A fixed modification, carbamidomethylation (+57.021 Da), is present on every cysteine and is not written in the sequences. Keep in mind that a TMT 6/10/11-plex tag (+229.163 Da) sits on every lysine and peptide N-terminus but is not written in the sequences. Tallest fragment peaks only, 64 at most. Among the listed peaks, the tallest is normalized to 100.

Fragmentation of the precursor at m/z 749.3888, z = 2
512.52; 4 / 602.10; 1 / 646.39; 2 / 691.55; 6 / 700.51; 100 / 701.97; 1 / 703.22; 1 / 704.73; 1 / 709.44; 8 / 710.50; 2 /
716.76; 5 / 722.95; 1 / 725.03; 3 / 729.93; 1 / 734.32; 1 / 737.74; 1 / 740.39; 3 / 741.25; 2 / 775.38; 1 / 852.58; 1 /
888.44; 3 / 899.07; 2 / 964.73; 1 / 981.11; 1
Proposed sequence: VGGS[Phospho]IENLLMR
Chance of being right: 0.90
Modified residues: phosphorylation on S4
Formula: C58[13C]4H110N16[15N]O21PS
Calculated monoisotopic mass: 1496.7625 Da
Precursor mass error: +0.4 ppm
Backbone bonds with an ion: 2 of 10
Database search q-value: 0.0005
Observed mass: 1496.763 Da
Residues whose order the peaks leave open: V1-S4, I5-E6, N7-R11
Peak identities:
ion	m/z
y5	646.39
y7	888.44
p-H3PO4^2	700.51
p-H2O^2	740.39

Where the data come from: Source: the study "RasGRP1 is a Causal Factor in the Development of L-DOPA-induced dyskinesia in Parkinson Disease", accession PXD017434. The specimen is from Mus musculus. Sample details: material: striatum; treatment: L-DOPA; extract: phosphopeptide enrichment (Fe-NTA). Enzymatic digestion was performed using trypsin. Fragment spectra were generated by CID and measured on Orbitrap Fusion. MS2 resolution: low (0.5 m/z tolerance).